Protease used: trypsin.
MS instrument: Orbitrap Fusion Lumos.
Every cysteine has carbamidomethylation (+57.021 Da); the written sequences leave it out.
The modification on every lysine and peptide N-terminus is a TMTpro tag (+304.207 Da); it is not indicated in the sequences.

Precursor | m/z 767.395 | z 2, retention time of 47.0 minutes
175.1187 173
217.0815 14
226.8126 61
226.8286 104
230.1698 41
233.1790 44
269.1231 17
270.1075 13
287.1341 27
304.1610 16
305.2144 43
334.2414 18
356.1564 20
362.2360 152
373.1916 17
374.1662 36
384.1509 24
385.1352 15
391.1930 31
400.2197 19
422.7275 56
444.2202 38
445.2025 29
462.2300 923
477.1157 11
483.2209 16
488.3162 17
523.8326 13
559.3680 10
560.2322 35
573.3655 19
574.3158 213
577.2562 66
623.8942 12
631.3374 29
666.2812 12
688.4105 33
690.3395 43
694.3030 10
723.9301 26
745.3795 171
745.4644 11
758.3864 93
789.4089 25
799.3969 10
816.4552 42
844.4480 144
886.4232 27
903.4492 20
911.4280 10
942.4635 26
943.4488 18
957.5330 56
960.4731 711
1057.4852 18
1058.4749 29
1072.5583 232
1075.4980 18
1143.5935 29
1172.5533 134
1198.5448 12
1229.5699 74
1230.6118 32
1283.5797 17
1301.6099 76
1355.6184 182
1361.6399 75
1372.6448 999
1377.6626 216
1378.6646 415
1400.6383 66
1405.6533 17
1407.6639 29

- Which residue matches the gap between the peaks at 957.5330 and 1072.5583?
  The separation is 115.0253, consistent with aspartate (D) at residue mass 115.0269.

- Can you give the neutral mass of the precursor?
  Evaluating 2 × (m/z − 1.00728) gives 1532.775 Da.

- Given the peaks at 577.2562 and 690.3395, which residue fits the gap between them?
  Observed difference: 113.0833. Matching residue: leucine or isoleucine (L/I). Residue mass: 113.0841.

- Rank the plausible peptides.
  1. GPDGNVLDASER (confident)

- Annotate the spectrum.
  - y4, 462.2300
- y9, 960.4731
- b8, 1072.5583
- b3, 574.3158
- y1, 175.1187
- b5, 745.3795
- b1, 362.2360
- b6, 844.4480
- y11, 1172.5533
- parent-H2O^2, 758.3864
- y5, 577.2562
- b7, 957.5330
- intact tag, 305.2144
- y6, 690.3395
- a6, 816.4552
- y4-H2O, 444.2202
- y3-NH3, 374.1662
- y5-NH3, 560.2322
- y3, 391.1930
- b9, 1143.5935
- y10-NH3, 1058.4749
- b4, 631.3374
- y4-NH3, 445.2025
- y2-NH3, 287.1341
- y8-NH3, 886.4232
- y9-H2O, 942.4635
- y7, 789.4089
- internal PDGN, 384.1509
- y8, 903.4492
- y10, 1075.4980
- y9-NH3, 943.4488
- y10-H2O, 1057.4852
- a1, 334.2414
- y2, 304.1610
- internal PDGNV, 483.2209
- internal SE, 217.0815
- internal PDG, 270.1075

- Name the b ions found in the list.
  b1, b3, b4, b5, b6, b7, b8 and b9.

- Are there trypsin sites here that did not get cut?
  The peptide contains none.

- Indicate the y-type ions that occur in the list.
  y1, y2, y3, y4, y5, y6, y7, y8, y9, y10 and y11.

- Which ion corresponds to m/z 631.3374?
  m/z 631.3374 is b4: the first 4 residues (GPDG), charge 1+.